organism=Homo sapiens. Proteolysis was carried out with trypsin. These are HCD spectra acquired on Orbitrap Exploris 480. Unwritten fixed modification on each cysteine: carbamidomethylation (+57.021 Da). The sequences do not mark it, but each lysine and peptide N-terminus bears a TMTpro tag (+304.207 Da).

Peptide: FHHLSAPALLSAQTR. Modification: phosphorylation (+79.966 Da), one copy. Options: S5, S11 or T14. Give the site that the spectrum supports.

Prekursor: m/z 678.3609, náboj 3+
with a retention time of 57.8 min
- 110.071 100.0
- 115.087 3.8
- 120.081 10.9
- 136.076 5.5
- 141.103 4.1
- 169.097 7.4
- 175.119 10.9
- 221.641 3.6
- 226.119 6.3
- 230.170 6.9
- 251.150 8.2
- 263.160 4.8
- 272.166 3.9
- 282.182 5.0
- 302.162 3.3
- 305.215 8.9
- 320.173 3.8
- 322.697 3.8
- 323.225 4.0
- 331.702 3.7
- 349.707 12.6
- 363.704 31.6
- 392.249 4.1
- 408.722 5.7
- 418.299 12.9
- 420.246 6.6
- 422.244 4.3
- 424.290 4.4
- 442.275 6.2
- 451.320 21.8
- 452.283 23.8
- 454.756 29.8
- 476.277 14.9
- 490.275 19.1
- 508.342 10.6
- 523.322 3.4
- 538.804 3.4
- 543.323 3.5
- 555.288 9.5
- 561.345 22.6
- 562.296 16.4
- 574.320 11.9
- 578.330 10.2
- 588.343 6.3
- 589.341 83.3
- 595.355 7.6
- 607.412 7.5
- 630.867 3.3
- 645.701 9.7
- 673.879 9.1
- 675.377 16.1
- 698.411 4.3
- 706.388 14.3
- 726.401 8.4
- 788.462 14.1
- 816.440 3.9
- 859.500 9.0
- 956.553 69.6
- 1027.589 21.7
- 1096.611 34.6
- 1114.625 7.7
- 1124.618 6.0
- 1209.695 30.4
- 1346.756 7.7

Looking at y5 at 562.296, y9 at 956.553 and y10 at 1027.589, the match is with S5, not with S11. For y5 at 562.296, y9 at 956.553 and y10 at 1027.589, S5 gives a match and placement on T14 gives none. The site is S5, that is, FHHLS(ph)APALLSAQTR.

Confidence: 99%
Ions assigned: y1 175.119, y5 562.296, y6 675.377, y7 788.462, y8 859.500, y9 956.553, y10 1027.589, b1 452.283, b2 589.341, b3 726.401, b3(2+) 363.704, b4(2+) 420.246, y11-98 1096.611, y12-98 1209.695, y13-98 1346.756, y13-98(2+) 673.879, b5-98(2+) 454.756, b6-98(2+) 490.275, b7-98(2+) 538.804, b8-98(2+) 574.320, b9-98(2+) 630.867, a1 424.290, a2 561.345, a3 698.411, precursor-98(3+) 645.701, internal-AP-28 141.103, internal-AP 169.097, internal-HL 251.150, internal-PAL 282.182, imm(H) 110.071, imm(F) 120.081, whole tag 305.215